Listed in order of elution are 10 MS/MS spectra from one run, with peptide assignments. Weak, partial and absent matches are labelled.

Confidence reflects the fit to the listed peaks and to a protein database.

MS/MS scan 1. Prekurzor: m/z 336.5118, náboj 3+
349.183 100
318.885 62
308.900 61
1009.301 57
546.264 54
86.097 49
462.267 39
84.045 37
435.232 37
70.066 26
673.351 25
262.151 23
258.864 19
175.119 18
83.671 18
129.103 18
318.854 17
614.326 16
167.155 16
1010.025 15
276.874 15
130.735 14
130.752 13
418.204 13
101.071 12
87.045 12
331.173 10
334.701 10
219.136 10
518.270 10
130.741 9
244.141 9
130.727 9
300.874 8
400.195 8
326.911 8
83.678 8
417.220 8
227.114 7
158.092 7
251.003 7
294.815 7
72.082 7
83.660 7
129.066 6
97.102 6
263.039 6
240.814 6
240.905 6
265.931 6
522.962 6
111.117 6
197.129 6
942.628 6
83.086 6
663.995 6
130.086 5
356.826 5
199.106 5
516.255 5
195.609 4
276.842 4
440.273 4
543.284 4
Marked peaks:
- y1+ +R, 175.119
- y2+ +S, 262.151
- y3+ +S, 349.183
- y4+ +L, 462.267
- b2+ +SR, 244.141
- b3+ +S, 331.173
- b4+ +S, 418.204
- b5+ +Q, 546.264
- y1-NH3+, 158.092
- b2-NH3+, 227.114
- b4-H2O+, 400.195
- a5+, 518.270
- imm(Q-NH3), 84.045
- imm(L/I), 86.097
- imm(Q), 101.071
Suggested sequence: SRSSQLSSR (confidence 99%)

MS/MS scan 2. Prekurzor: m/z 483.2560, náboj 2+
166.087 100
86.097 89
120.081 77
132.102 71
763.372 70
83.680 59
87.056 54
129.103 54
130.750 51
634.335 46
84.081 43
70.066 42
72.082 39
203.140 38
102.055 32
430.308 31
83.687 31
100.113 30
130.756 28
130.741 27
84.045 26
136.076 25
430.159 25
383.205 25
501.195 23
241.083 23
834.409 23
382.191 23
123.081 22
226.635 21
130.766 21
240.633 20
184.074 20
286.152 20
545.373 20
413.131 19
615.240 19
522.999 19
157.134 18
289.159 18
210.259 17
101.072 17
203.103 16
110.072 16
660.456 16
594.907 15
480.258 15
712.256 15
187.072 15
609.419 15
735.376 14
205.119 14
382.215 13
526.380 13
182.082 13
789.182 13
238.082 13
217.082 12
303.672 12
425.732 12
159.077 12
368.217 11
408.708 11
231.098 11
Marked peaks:
- y1+ +I, 132.102
- y2+ +A, 203.140
- b2+ +RE, 286.152
- b3+ +P, 383.205
- b4+ +P, 480.258
- b4++, 240.633
- b5++ +P, 289.159
- b6+ +G, 634.335
- b7+ +E, 763.372
- b7++, 382.191
- b8+ +A, 834.409
- b8-H2O++, 408.708
- a7+, 735.376
- imm(P), 70.066
- imm(E-H2O), 84.045
- imm(L/I), 86.097
- imm(E), 102.055
Suggested sequence: REPPPGEAI (confidence 99%)

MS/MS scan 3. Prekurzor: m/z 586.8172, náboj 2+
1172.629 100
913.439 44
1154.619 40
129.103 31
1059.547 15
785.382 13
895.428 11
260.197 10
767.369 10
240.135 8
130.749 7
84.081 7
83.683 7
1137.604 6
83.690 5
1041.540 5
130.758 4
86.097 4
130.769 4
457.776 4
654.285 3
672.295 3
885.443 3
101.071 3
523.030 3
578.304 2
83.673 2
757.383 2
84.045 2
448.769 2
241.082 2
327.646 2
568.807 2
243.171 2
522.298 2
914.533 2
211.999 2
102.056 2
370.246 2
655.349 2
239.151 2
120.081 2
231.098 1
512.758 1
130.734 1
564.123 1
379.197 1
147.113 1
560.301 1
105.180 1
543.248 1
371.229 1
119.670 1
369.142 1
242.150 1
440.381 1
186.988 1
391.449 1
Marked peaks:
- y2+ +KL, 260.197
- y7+, 914.533
- y7++, 457.776
- y8++ +E, 522.298
- b4+, 543.248
- b5+ +E, 672.295
- b6+ +L, 785.382
- b7+ +Q, 913.439
- b8+ +K, 1041.540
- y2-NH3+, 243.171
- y3-H2O+, 370.246
- y3-NH3+, 371.229
- y7-H2O++, 448.769
- b2-H2O+, 241.082
- b3-H2O+, 369.142
- b5-H2O+, 654.285
- b5-H2O++, 327.646
- b6-H2O+, 767.369
- b7-H2O+, 895.428
- b8-NH3++, 512.758
- a1+, 102.056
- a2+, 231.098
- a6+, 757.383
- a7+, 885.443
- precursor-NH3++, 578.304
- precursor+, 1172.629
- imm(E-H2O), 84.045
- imm(K-NH3), 84.081
- imm(L/I), 86.097
- imm(Q), 101.071
Suggested sequence: EEQRELQKL (confidence 99%)

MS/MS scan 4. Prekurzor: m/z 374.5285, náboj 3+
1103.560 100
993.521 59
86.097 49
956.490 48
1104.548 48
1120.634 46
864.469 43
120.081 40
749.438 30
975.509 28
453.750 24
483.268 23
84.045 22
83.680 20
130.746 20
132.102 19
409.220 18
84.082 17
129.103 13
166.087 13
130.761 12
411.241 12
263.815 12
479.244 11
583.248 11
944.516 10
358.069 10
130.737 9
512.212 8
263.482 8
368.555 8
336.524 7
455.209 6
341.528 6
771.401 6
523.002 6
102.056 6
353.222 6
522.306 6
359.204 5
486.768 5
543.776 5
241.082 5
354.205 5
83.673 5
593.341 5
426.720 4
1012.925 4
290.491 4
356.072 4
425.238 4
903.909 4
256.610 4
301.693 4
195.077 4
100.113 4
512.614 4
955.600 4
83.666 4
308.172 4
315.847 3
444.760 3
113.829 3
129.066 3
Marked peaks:
- y1+ +F, 166.087
- y3+ +RS, 409.220
- y4+ +L, 522.306
- y5+ +A, 593.341
- y6+ +R, 749.438
- y7+ +D, 864.469
- y8+ +E, 993.521
- b8+, 956.490
- y8-H2O+, 975.509
- b2-NH3+, 241.082
- b4-NH3+, 512.212
- b4-NH3++, 256.610
- b5-NH3+, 583.248
- b7-NH3++, 426.720
- imm(E-H2O), 84.045
- imm(L/I), 86.097
- imm(E), 102.056
- imm(F), 120.081
Suggested sequence: QEDRALRSF (confidence 99%)

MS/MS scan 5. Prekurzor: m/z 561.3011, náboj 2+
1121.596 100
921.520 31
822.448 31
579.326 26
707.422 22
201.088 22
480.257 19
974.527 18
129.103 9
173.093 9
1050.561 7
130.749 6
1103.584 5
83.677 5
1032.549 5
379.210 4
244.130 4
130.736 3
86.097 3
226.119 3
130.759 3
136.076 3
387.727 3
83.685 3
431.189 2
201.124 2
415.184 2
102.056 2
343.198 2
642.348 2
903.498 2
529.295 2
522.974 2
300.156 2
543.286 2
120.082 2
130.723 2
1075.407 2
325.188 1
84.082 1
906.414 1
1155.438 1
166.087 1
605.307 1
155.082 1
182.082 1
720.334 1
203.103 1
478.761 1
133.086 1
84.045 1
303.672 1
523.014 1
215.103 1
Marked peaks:
- y1+ +F, 166.087
- y3+ +GR, 379.210
- y4+ +T, 480.257
- y5+ +V, 579.326
- y6+ +K, 707.422
- y7+ +D, 822.448
- y8+ +V, 921.520
- y9+ +E, 1050.561
- b2+ +AE, 201.088
- b3+ +V, 300.156
- b4+ +D, 415.184
- b6+ +KV, 642.348
- b9++ +TGR, 478.761
- y9-H2O+, 1032.549
- a2+, 173.093
- precursor+, 1121.596
- int. VT, 201.124
- int. VD, 215.103
- int. DK, 244.130
- int. VDK, 343.198
- imm(E-H2O), 84.045
- imm(K-NH3), 84.082
- imm(E), 102.056
- imm(F), 120.082
Suggested sequence: AEVDKVTGRF (confidence 99%)

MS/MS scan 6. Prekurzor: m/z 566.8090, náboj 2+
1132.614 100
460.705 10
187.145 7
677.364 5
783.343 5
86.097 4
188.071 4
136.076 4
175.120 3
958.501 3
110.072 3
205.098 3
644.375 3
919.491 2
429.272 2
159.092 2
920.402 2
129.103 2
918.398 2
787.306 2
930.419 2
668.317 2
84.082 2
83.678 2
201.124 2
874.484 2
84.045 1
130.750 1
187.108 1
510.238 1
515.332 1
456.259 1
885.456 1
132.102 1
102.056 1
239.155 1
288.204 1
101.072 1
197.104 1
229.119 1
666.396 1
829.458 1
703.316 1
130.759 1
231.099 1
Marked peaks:
- y1+ +R, 175.120
- y5+, 677.364
- y7+ +LE, 919.491
- b4+, 456.259
- b6+ +PL, 666.396
- b7+ +Y, 829.458
- b8+ +E, 958.501
- b2-NH3+, 197.104
- precursor+, 1132.614
- imm(E-H2O), 84.045
- imm(L/I), 86.097
- imm(E), 102.056
- imm(Y), 136.076
Suggested sequence: GRLEPLYER (confidence 90%)

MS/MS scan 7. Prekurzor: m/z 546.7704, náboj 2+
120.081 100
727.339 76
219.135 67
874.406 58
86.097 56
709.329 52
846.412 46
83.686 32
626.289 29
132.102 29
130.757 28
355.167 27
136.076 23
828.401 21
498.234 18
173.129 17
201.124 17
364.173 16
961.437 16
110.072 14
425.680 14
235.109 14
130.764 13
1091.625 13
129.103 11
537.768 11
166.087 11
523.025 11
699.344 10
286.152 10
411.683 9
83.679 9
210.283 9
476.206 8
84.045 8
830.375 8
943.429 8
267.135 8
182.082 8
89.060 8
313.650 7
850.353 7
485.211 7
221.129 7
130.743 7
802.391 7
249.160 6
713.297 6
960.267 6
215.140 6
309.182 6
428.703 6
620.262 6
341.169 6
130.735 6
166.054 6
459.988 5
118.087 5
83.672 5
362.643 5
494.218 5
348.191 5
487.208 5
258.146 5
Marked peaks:
- y1+ +L, 132.102
- y2+ +S, 219.135
- b2+ +RE, 286.152
- b4+ +PD, 498.234
- b5+ +Q, 626.289
- b5++, 313.650
- b6+ +T, 727.339
- b6++, 364.173
- b7+ +F, 874.406
- b8+ +S, 961.437
- y2-H2O+, 201.124
- y3-H2O+, 348.191
- b6-H2O+, 709.329
- b6-H2O++, 355.167
- b7-H2O++, 428.703
- b8-H2O+, 943.429
- a6+, 699.344
- a7+, 846.412
- precursor-H2O++, 537.768
- int. FS, 235.109
- imm(E-H2O), 84.045
- imm(L/I), 86.097
- imm(F), 120.081
Suggested sequence: REPDQTFSL (confidence 99%)

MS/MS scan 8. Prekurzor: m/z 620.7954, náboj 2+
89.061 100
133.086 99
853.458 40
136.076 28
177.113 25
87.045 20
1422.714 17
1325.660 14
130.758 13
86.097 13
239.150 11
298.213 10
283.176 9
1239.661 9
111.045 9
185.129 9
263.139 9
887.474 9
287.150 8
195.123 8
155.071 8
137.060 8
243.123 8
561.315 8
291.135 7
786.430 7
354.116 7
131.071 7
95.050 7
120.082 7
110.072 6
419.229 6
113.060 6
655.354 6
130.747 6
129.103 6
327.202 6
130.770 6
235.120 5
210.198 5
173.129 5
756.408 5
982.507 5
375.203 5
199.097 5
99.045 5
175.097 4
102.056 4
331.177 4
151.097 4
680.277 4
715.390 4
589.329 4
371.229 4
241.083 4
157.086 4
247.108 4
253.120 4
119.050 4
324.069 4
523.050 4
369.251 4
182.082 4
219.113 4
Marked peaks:
- y5+, 655.354
- y6+ +T, 756.408
- y7+ +P, 853.458
- y8+ +E, 982.507
- b2-H2O+, 241.083
- a1+, 102.056
- imm(L/I), 86.097
- imm(F), 120.082
- imm(Y), 136.076
Suggested sequence: EEEPTGYIRF (confidence 90%)

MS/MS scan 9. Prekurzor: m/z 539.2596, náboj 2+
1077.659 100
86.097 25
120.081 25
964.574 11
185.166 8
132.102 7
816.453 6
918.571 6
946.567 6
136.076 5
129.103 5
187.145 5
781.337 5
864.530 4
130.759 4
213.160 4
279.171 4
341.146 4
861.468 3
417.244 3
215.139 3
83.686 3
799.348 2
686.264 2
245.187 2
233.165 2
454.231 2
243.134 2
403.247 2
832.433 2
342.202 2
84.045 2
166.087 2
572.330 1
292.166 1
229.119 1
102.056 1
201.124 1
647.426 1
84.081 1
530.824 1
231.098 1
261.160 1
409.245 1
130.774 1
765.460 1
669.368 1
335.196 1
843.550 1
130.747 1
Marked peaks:
- y1+ +I, 132.102
- y2+ +F, 279.171
- b4+, 454.231
- b7+ +ESE, 799.348
- y2-H2O+, 261.160
- b7-H2O+, 781.337
- imm(E-H2O), 84.045
- imm(L/I), 86.097
- imm(E), 102.056
- imm(F), 120.081
Suggested sequence: QVEPESEFI (confidence 70%) or QDPTEDIFL (confidence 15%)
Another sequence also explains some of the peaks.

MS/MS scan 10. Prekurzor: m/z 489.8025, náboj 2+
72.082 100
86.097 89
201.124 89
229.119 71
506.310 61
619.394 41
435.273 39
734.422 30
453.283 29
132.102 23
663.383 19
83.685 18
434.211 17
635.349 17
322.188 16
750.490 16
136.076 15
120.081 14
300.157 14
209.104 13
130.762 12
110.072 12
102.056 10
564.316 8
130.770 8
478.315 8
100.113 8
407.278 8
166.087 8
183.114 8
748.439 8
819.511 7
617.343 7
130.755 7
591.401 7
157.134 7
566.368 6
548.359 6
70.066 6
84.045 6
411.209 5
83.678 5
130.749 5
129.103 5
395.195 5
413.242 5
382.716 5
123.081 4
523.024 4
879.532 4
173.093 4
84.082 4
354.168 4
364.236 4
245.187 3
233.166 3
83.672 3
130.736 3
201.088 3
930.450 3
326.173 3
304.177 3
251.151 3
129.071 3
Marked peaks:
- y1+ +L, 132.102
- y2+ +I, 245.187
- y4+ +HA, 453.283
- y5+ +I, 566.368
- y7+ +AL, 750.490
- y8+ +E, 879.532
- b2+ +VE, 229.119
- b3+ +A, 300.157
- b4+ +L, 413.242
- b6+ +IH, 663.383
- b7+ +A, 734.422
- y4-H2O+, 435.273
- a2+, 201.124
- int. EA-CO, 173.093
- int. EA, 201.088
- int. HA, 209.104
- int. IH, 251.151
- int. IHA, 322.188
- int. LIH, 364.236
- imm(V), 72.082
- imm(E-H2O), 84.045
- imm(L/I), 86.097
- imm(E), 102.056
- imm(H), 110.072
Suggested sequence: VEALIHAIL (confidence 99%)

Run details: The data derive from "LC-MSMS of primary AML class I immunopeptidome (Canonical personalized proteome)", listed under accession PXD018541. The biological source of the sample is Homo sapiens. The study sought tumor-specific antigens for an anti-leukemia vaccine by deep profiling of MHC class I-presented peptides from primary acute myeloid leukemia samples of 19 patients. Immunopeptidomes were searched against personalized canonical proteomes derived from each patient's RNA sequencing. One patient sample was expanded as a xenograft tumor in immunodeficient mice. About 98 million thawed leukemic blasts were snap-frozen. MHC class I peptides were immunopurified and analysed by label-free LC-MS/MS on a Q Exactive HF, mostly in two technical replicates per sample. Sample conditions: material: xenograft tumor from NSG mouse; clinical group: acute myeloid leukemia; extract: MHC class I peptides. No protease step here; the peptides were measured undigested. Measurements were performed with Q Exactive HF as the instrument.